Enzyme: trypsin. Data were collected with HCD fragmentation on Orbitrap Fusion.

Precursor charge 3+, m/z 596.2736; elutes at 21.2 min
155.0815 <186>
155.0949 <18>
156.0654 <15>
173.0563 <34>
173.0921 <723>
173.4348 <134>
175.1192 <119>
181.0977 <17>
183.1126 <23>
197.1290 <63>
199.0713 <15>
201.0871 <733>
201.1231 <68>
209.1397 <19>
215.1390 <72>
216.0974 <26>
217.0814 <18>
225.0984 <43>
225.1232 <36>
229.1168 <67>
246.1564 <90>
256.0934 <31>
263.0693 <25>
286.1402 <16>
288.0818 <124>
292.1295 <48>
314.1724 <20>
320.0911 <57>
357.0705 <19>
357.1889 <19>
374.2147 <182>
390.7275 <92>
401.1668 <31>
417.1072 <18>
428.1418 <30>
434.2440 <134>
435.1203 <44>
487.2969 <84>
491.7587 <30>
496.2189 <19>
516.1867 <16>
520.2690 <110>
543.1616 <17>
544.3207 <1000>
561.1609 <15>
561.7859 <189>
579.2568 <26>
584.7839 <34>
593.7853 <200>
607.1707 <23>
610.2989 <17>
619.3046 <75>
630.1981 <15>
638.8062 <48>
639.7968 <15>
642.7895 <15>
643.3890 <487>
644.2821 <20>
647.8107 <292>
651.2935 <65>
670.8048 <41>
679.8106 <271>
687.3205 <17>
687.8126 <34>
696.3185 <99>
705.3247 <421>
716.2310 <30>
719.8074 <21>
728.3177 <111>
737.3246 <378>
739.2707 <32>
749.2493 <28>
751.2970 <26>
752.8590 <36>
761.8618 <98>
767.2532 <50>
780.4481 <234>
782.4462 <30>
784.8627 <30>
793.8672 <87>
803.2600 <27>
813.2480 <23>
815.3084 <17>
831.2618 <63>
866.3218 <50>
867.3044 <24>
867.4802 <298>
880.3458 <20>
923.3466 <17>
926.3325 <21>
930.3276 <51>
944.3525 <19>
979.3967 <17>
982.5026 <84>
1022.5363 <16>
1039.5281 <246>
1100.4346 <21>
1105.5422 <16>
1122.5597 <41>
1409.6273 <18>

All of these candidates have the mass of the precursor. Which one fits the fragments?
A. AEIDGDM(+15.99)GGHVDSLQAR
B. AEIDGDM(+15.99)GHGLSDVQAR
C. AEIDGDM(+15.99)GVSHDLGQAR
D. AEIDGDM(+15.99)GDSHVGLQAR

Which one? D, AEIDGDM(+15.99)GDSHVGLQAR.

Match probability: 99%
Interpreted peaks:
- 175.1192: y1
- 246.1564: y2
- 374.2147: y3
- 487.2969: y4
- 544.3207: y5
- 643.3890: y6
- 780.4481: y7
- 390.7275: y7++
- 867.4802: y8
- 434.2440: y8++
- 982.5026: y9
- 491.7587: y9++
- 1039.5281: y10
- 520.2690: y10++
- 593.7853: y11++
- 651.2935: y12++
- 679.8106: y13++
- 737.3246: y14++
- 793.8672: y15++
- 201.0871: b2
- 314.1724: b3
- 357.1889: y3-NH3
- 1122.5597: y11-CH4SO
- 561.7859: y11-CH4SO++
- 584.7839: y11-H2O++
- 619.3046: y12-CH4SO++
- 642.7895: y12-NH3++
- 647.8107: y13-CH4SO++
- 670.8048: y13-H2O++
- 705.3247: y14-CH4SO++
- 728.3177: y14-H2O++
- 761.8618: y15-CH4SO++
- 784.8627: y15-H2O++
- 173.0921: a2
- 173.0563: internal DG
- 201.1231: internal ID-CO
- 225.0984: internal SH
- 229.1168: internal ID
- 263.0693: internal DM(+15.99)
- 286.1402: internal IDG
- 288.0818: internal DGD
- 320.0911: internal GDM(+15.99)
- 401.1668: internal IDGD
- 435.1203: internal DGDM(+15.99)